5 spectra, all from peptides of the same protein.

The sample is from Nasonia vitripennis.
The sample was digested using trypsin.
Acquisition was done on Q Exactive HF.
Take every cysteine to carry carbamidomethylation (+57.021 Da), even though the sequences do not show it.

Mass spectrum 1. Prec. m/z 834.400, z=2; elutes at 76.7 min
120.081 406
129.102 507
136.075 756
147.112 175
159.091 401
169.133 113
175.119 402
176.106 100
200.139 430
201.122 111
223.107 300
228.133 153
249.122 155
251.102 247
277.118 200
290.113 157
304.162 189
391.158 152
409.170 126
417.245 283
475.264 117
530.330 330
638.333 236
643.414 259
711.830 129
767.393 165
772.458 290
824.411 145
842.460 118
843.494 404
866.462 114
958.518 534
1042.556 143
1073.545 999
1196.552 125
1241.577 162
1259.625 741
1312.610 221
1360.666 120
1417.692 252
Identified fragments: 175.119: y1 +R, 304.162: y2 +E, 417.245: y3 +I, 530.330: y4 +I, 643.414: y5 +I, 772.458: y6 +E, 843.494: y7 +A, 958.518: y8 +D, 1073.545: y9 +D, 1259.625: y10 +W, 1360.666: y11 +T, 1417.692: y12 +G, 251.102: b2 +YS, 409.170: b4 +GT, 290.113: b3-H2O, 391.158: b4-H2O, 223.107: a2, 136.075: Imm-Y, 159.091: Imm-W
Interpretation: YSGTWDDAEIIIER
Probability: 0.99
Likely also present: NIQADEMVEFSSGLK [z=2] - 147.112: y1, 228.133: b2, 767.393: y7, 866.462: y8, 1241.577: y11, 1312.610: y12

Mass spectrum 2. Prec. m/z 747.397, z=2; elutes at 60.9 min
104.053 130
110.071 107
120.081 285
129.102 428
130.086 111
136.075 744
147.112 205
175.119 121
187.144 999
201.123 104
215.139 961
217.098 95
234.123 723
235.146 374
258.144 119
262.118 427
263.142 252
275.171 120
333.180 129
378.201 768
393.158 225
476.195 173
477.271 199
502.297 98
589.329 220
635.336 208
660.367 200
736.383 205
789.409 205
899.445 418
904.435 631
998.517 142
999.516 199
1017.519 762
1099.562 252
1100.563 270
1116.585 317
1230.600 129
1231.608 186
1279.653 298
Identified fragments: 147.112: y1 +K, 275.171: y2 +Q, 502.297: y4 +NI, 589.329: y5 +S, 660.367: y6 +A, 789.409: y7 +E, 904.435: y8 +D, 1017.519: y9 +I, 1116.585: y10 +V, 1279.653: y11 +Y, 215.139: b2 +TL, 378.201: b3 +Y, 477.271: b4 +V, 129.102: y1-H2O, 130.086: y1-NH3, 258.144: y2-NH3, 999.516: y9-H2O, 1099.562: y10-NH3, 187.144: a2, 136.075: Imm-Y, 1100.563: y10-NH3 iso1
Interpretation: TLYVIDEASNIQK
Probability: 0.99

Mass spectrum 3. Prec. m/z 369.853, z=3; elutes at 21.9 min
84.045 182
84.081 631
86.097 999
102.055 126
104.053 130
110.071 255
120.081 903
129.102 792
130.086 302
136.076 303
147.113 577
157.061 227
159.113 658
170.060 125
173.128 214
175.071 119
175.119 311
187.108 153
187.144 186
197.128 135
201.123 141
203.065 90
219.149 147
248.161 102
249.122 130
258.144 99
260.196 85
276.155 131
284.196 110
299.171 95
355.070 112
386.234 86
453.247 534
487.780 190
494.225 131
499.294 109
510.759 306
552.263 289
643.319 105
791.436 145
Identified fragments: 147.113: y1 +K, 248.161: y2 +T, 453.247: y7++, 510.759: y8++ +D, 203.065: b2 +SD, 129.102: y1-H2O, 130.086: y1-NH3, 175.071: a2, 84.081: Imm-K-NH3, 86.097: Imm-L/I
Interpretation: SDIRDICTK
Probability: 0.99

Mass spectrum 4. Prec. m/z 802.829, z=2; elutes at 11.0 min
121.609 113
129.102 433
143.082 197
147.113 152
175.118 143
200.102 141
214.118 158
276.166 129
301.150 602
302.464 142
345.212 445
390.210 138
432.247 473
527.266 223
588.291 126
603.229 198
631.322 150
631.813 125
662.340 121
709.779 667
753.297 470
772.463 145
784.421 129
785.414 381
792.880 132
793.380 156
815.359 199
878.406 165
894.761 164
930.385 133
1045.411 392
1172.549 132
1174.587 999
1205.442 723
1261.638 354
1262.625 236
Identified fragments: 175.118: y1 +R, 276.166: y2 +T, 390.210: y3 +N, 527.266: y4 +H, 815.359: y6 +CQ, 930.385: y7 +D, 1045.411: y8 +D, 1205.442: y9 +C, 603.229: y9++, 709.779: y12++ +GGV, 753.297: y13++ +S, 301.150: b4
Interpretation: VSGGVCDDCQHNTR
Probability: 0.99
Likely also present: AAAQSPAKTDTESPTK [z=2] - 143.082: b2, 147.113: y1, 214.118: b3, 345.212: y3, 432.247: y4, 662.340: y6, 878.406: y8, 1174.587: y11

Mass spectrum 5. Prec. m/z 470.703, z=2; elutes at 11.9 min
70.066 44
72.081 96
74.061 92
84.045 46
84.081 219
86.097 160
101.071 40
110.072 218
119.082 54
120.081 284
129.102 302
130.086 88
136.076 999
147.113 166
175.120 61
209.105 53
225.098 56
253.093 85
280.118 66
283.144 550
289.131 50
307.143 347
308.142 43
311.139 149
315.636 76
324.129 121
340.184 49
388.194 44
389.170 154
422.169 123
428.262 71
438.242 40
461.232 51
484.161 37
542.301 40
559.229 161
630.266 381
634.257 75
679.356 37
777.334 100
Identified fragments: 147.113: y1 +K, 307.143: y2 +C, 422.169: y3 +D, 559.229: y4 +H, 280.118: y4++, 630.266: y5 +A, 315.636: y5++, 777.334: y6 +F, 389.170: y6++, 311.139: b2 +YF, 634.257: b5 +AHD, 129.102: y1-H2O, 130.086: y1-NH3, 289.131: y2-H2O, 283.144: a2, 209.105: AH internal, 225.098: HD-CO internal, 253.093: HD internal, 324.129: AHD internal, 484.161: AHDC internal, 84.081: Imm-K-NH3, 110.072: Imm-H, 120.081: Imm-F, 136.076: Imm-Y
Interpretation: YFAHDCK
Probability: 0.99

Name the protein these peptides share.
Laminin subunit beta-2 (100123956, A0A7M7H7N2).